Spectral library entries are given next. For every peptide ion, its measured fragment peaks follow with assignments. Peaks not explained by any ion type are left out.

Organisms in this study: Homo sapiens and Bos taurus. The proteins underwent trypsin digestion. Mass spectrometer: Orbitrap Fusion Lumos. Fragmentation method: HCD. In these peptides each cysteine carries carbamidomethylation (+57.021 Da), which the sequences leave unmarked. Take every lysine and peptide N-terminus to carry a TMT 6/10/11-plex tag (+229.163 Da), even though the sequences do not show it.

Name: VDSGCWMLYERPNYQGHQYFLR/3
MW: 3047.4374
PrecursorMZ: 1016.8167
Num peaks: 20
110.071 32 imm. H
136.075 19 imm. Y
159.091 25 imm. W
175.119 55 y1
230.170 100 cleaved tag
301.243 35 a1
329.238 28 b1
444.265 75 b2
531.297 14 b3
588.317 14 b4
720.354 18 a5
726.393 16 y5
748.349 56 b5
906.434 21 a6
934.429 66 b6
1065.471 40 b7
1178.554 30 b8
1405.674 14 y11-17
1422.691 46 y11
1423.694 79 y11 iso1
Match probability: 99%

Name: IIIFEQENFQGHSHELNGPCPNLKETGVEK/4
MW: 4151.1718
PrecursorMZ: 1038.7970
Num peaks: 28
110.071 24 imm. H
225.098 18 internal HS
230.170 100 cleaved tag
315.259 28 a1
343.254 64 b1
354.140 12 internal SHE
376.275 21 y1
428.342 12 a2
456.338 68 b2
505.318 19 y2
569.422 67 b3
661.407 20 y4
716.490 44 b4
762.454 29 y5
786.971 15 y10^2
787.472 21 y10^2 iso1
845.532 39 b5
891.497 14 y6
973.591 20 b6
1020.009 15 b15^2
1057.583 12 y15^2
1058.087 19 y15^2 iso1
1102.633 25 b7
1190.636 17 y17^2
1216.674 14 b8
1248.753 13 y7
1363.742 19 b9
1491.801 15 b10
Match probability: 99%

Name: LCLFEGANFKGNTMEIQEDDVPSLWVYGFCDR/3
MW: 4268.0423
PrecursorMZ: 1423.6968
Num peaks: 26
175.119 34 y1
230.170 100 cleaved tag
315.259 27 a1
343.254 45 b1
475.290 20 a2
503.285 52 b2
588.373 22 a3
616.368 33 b3
654.266 28 y5
763.436 24 b4
817.330 37 y6
864.487 10 a5
892.480 33 b5
916.396 29 y7
949.502 18 b6
1020.538 15 b7
1086.053 21 b15^2
1102.476 18 y8
1103.478 24 y8 iso1
1134.583 21 b8
1281.646 14 b9
1399.646 61 y11
1400.648 68 y11 iso1
1498.714 41 y12
1499.716 46 y12 iso1
1613.739 21 y13
Match probability: 90%

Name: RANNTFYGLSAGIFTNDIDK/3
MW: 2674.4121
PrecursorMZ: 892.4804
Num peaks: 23
120.080 31 imm. F
136.075 14 imm. Y
216.097 16 internal NT
230.170 84 cleaved tag
376.275 100 y1
491.302 49 y2
577.300 35 b8^2
577.802 35 b8^2 iso1
604.386 47 y3
633.842 23 b9^2
634.344 24 b9^2 iso1
677.358 20 b10^2
712.876 16 b11^2
719.413 30 y4
741.387 52 b12^2
741.889 68 b12^2 iso1
833.455 38 y5
934.504 40 y6
1081.570 43 y7
1153.593 29 b8
1251.674 16 y9
1481.767 17 b12
1482.769 30 b12 iso1
Match probability: 99%